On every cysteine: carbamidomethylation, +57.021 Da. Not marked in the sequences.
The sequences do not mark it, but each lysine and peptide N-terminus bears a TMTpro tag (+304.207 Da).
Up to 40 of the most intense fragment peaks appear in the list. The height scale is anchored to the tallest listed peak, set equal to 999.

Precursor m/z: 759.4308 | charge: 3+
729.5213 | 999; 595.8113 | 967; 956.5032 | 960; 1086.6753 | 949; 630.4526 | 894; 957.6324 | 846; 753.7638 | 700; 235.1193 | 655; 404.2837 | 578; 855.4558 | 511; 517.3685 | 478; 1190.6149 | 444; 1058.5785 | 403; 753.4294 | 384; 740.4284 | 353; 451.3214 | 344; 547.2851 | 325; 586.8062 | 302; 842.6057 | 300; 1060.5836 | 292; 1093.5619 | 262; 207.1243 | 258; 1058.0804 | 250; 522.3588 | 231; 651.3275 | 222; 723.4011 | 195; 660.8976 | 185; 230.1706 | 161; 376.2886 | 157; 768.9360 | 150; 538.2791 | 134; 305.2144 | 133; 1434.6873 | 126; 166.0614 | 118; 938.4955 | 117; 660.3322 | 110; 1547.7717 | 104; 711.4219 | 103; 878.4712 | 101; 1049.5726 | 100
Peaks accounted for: 451.32: y1, 522.36: y2, 740.43: y3, 855.46: y4, 956.50: y5, 1093.56: y6, 547.29: y6^2, 1190.61: y7, 595.81: y7^2, 660.33: y8^2, 1434.69: y9, 1547.77: y10, 404.28: b1, 517.37: b2, 630.45: b3, 729.52: b4, 842.61: b5, 957.63: b6, 1086.68: b7, 660.90: b9^2, 711.42: b10^2, 768.94: b11^2, 723.40: y3-NH3, 938.50: y5-H2O, 538.28: y6-H2O^2, 586.81: y7-H2O^2, 651.33: y8-H2O^2, 376.29: a1, 753.43: p-H2O^3, 753.76: p-NH3^3, 207.12: internal-PH-CO, 235.12: internal-PH, 305.21: cleaved tag
Ranked matches:
1. VLLVIDEPHTDW(diox)AK (0.90)
Modifications: dioxidation on W12
Mass error: -0.2 ppm
Matched intensity: 90%
Backbone bonds with an ion: 13 of 13
Protein match: Synapsin-1 (Syn1, O88935)
Location: 115-128
Precursor neutral mass: 2275.271 Da

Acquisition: Source species: Mus musculus. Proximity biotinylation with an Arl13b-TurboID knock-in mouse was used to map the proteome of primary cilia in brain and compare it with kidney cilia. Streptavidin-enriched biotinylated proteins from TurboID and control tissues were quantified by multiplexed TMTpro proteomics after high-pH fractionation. Sample details: extract: streptavidin-enriched biotinylated proteins; fraction: fraction 7. Digestion: trypsin. Precursors were fragmented using HCD.